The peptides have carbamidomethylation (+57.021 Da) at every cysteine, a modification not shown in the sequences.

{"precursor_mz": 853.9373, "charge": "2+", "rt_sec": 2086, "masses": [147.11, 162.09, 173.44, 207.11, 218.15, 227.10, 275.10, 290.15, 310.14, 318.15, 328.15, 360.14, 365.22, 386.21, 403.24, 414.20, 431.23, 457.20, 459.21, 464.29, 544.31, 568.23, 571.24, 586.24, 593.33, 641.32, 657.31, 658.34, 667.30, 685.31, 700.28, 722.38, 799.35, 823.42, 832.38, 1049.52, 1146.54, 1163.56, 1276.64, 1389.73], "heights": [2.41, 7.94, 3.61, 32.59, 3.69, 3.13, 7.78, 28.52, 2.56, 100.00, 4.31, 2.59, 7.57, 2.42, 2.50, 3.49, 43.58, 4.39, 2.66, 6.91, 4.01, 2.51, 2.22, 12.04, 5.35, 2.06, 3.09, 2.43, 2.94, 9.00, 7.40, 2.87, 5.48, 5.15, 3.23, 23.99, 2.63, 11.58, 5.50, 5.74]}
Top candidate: (+26)-YQLINPETEEVFAK, probable, 85%
Monoisotopic mass: 1705.8563 Da
Precursor mass error: +2.2 ppm
From protein: Acetate kinase (ackA, Q8RED7)
Precursor neutral mass: 1705.860 Da
Ions assigned: 318.15 -> b2; 431.23 -> b3; 290.15 -> a2; 1049.52 -> y9; 586.24 -> internal PETEE; 1163.56 -> y10; 685.31 -> internal PETEEV; 162.09 -> a1; 365.22 -> y3; 464.29 -> y4; 1389.73 -> y12; 1276.64 -> y11; 593.33 -> y5; 823.42 -> y7; 457.20 -> internal PETE; 328.15 -> internal PET; 544.31 -> b4; 218.15 -> y2; 414.20 -> b3-17; 227.10 -> internal PE; 722.38 -> y6; 459.21 -> internal TEEV; 1146.54 -> y10-17; 360.14 -> internal ETE; 310.14 -> internal PET-18; 403.24 -> a3; 147.11 -> y1; 641.32 -> b5-17

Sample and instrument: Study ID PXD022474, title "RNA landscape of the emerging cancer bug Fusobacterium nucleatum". Material from Fusobacterium nucleatum subsp. nucleatum ATCC 23726 was analysed. Digestion was done with trypsin. Precursors were fragmented using HCD; instrument: Orbitrap Fusion.